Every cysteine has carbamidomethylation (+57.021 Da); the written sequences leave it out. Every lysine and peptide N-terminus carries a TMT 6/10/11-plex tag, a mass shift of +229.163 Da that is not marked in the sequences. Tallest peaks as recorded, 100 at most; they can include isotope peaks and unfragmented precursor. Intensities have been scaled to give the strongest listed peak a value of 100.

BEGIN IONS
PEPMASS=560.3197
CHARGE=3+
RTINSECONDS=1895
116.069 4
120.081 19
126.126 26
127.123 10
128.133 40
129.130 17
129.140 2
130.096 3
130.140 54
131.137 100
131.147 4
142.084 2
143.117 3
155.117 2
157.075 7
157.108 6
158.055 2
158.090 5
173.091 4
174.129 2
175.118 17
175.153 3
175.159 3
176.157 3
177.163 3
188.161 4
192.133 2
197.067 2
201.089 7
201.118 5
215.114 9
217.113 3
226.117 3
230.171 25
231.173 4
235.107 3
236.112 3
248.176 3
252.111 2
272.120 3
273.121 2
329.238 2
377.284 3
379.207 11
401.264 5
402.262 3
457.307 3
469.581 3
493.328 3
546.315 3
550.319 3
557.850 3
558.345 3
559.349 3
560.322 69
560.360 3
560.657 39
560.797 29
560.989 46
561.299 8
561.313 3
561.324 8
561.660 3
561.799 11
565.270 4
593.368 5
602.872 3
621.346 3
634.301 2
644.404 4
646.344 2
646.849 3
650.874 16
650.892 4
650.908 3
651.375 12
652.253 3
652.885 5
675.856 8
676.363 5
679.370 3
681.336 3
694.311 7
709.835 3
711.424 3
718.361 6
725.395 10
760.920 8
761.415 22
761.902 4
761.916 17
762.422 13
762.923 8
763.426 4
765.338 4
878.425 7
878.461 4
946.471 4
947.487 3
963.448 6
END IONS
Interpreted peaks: tag reporter 131.14 | precursor^3+ 560.32 | tag reporter 130.14 | precursor^3+ 13C2 560.99 | tag reporter 128.13 | precursor^3+ 13C 560.66 | tag reporter 126.13 | whole tag 230.17 | imm F 120.08 | y1 175.12 | tag reporter 129.13 | b8^2+ 650.87 | b8^2+ 13C 651.38 | y3 379.21 | tag reporter 127.12 | y2-17 215.11 | precursor^3+ 13C3 561.32 | y10^2+ 675.86 | y6 694.31 | y8 878.43 | y1-18 157.11 | b3^2+ 401.26 | b7^2+ 593.37 | y1-17 158.09 | y10^2+ 13C 676.36 | y7 765.34 | whole tag 13C 231.17 | y5 565.27 | tag reporter 131.15 | b5^2+ 493.33 | int. AEA 272.12 | b6^2+ 557.85 | b1 329.24 | tag reporter 129.14
Best match: VKDLAEADFGR (prob. 99%)
Mods: only the fixed ones
Mass error: -4.9 ppm
Share of listed intensity explained: 66%
Bonds covered: 8 of 10
From protein: Adenosylhomocysteinase (HaLaN_26700, A0A6A0A6R6)
Stretches of unproven order: K2-D3, F9-G10

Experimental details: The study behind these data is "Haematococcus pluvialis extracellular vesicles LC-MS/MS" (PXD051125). Sample details: organism: Haematococcus pluvialis; material: extracellular vesicles from culture medium; treatment: high light (350 µmol/m2/s) and sodium acetate (45 mM) stress; extract: exosome protein extraction kit, tryptic peptides; method: TMT labelling, HPLC fractionation, LC-MS/MS. Digested with trypsin.